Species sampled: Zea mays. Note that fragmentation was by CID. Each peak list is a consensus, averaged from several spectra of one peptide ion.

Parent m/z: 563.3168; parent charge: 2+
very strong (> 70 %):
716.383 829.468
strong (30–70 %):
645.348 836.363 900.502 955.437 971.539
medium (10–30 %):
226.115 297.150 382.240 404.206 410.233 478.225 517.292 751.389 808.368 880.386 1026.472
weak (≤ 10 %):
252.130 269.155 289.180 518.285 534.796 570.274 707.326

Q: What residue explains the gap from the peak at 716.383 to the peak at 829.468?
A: The distance between the peaks is 113.085, which fits the residue mass of leucine or isoleucine (L/I), 113.084.

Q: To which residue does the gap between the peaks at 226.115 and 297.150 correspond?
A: The gap equals 71.035 and corresponds to alanine (A), which has a residue mass of 71.037.

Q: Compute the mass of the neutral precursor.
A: 1124.619 Da, obtained as 2 × (m/z − 1.00728).

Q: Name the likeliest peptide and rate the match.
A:
1. GPAALAQLDAAK	0.99

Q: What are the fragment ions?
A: 716.383 [y7]; 829.468 [y8]; 900.502 [y9]; 971.539 [y10]; 645.348 [y6]; 382.240 [a5]; 517.292 [y5]; 410.233 [b5]; 297.150 [b4]; 226.115 [b3]; 404.206 [y4]; 269.155 [a4]; 534.796 [y11++]; 289.180 [y3]

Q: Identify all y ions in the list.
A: y3, y4, y5, y6, y7, y8, y9, y10 and y11.

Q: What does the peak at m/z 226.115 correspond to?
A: m/z 226.115 = b3; the first 3 residues (GPA), charge 1+.

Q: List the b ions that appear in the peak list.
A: b3, b4 and b5.